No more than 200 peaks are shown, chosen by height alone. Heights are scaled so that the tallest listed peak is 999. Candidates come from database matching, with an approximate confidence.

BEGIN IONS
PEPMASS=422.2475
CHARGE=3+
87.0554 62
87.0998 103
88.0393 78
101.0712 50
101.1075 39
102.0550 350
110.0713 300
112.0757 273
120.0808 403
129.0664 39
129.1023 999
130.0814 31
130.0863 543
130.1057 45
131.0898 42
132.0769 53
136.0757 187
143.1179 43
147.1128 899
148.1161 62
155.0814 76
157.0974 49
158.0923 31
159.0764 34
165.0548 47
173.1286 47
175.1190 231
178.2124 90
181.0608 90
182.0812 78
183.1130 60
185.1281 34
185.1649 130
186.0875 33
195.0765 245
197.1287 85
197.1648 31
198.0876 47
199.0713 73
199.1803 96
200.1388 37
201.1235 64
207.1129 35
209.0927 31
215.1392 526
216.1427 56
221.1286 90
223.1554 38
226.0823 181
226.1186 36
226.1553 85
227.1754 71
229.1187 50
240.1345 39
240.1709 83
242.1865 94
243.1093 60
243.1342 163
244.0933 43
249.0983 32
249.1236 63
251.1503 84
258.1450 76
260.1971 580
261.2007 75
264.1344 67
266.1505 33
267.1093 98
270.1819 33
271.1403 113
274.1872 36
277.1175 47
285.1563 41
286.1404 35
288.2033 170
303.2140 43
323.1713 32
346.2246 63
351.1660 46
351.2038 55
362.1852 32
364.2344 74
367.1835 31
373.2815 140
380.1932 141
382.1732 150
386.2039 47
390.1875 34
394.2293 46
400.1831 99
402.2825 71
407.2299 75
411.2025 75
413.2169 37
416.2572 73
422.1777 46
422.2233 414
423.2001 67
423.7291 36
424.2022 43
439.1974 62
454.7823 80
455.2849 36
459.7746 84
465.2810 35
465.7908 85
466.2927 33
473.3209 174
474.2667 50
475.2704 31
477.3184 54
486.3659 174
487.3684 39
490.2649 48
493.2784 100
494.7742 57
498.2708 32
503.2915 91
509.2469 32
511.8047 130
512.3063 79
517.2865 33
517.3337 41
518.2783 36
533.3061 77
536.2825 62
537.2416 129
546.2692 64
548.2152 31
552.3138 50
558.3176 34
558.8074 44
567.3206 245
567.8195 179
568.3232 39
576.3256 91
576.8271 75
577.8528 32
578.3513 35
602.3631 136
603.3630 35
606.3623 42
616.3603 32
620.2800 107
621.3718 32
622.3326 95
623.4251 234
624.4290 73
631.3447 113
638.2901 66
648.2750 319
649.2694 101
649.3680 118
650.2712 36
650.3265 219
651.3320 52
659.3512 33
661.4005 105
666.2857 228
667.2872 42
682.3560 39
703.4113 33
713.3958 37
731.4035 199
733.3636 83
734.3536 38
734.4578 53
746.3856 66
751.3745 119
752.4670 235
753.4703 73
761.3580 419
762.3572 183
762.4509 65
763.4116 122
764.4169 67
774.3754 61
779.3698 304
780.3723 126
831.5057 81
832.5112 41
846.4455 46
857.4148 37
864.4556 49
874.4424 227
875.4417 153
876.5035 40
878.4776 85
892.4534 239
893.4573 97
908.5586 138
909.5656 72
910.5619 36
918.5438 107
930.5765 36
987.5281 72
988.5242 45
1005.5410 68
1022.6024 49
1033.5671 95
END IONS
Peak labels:
  101.0712 imm Q
  101.1075 imm K
  129.1023 y1-H2O
  130.0863 y1-NH3
  130.1057 y1-H2O isotope
  131.0898 y1-NH3 isotope
  147.1128 y1
  148.1161 y1 isotope
  215.1392 a2
  216.1427 a2 isotope
  242.1865 y2-H2O
  243.1342 b2
  260.1971 y2
  261.2007 y2 isotope
  373.2815 y3
  390.1875 b6^2+
  486.3659 y4
  487.3684 y4 isotope
  511.8047 y8^2+
  512.3063 y8^2+ isotope
  537.2416 internal-LKS[Phospho]Q
  751.3745 a6
  761.3580 b6-H2O
  762.3572 b6-H2O isotope
  763.4116 y6-H2O
  764.4169 y6-H2O isotope
  779.3698 b6
  780.3723 b6 isotope
  864.4556 a7
  874.4424 b7-H2O
  875.4417 b7-H2O isotope
  892.4534 b7
  893.4573 b7 isotope
  987.5281 b8-H2O
  988.5242 b8-H2O isotope
  1005.5410 b8
  1022.6024 y8
Interpretation: [Acetyl]-LSLKS[Phospho]QILIK - confident
Chemical formula: C55H102N13O18P; Matched intensity: 35%; Cleavages seen: 5 of 9; Order not shown by the fragments: L1-S2, L3-Q6

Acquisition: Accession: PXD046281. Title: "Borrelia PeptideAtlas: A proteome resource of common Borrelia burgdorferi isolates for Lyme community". The sample is from Borreliella burgdorferi.